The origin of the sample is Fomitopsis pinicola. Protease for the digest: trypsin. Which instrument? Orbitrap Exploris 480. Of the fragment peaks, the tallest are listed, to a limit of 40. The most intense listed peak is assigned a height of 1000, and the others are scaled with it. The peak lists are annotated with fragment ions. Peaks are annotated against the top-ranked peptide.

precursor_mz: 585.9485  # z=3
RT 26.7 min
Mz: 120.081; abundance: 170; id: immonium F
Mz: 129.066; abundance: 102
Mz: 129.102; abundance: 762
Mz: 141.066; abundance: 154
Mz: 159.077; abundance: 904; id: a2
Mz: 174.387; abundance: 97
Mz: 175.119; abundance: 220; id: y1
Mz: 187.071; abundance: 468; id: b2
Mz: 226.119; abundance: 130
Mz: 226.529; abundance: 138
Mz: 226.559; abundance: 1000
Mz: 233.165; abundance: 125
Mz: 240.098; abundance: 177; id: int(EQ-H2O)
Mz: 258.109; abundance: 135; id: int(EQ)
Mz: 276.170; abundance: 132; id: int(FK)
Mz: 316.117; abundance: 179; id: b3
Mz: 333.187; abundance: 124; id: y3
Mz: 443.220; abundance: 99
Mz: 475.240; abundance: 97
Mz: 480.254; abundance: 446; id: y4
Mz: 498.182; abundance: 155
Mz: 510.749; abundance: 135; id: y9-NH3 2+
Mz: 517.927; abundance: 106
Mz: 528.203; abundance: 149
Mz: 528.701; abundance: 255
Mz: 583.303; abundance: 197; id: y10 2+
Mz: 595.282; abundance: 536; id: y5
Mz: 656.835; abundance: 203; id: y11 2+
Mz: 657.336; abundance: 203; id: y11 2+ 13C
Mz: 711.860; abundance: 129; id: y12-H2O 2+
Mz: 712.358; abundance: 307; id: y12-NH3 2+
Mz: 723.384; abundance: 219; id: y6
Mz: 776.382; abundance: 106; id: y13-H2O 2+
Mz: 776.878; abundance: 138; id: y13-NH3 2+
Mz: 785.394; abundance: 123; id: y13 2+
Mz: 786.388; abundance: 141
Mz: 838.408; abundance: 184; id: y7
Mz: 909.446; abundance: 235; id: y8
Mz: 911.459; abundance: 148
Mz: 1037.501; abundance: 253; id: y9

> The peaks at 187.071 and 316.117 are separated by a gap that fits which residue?
Delta = 129.046; match: glutamate (E) (residue mass 129.043).

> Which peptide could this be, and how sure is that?
DAEQFKQADKDFSAR - firm, 99%

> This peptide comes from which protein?
non-chaperonin molecular chaperone ATPase (DAEQUDRAFT_814278, A0A165MC21, Daedalea quercina), residues 525 to 539; number of other genes with the same peptide: 1.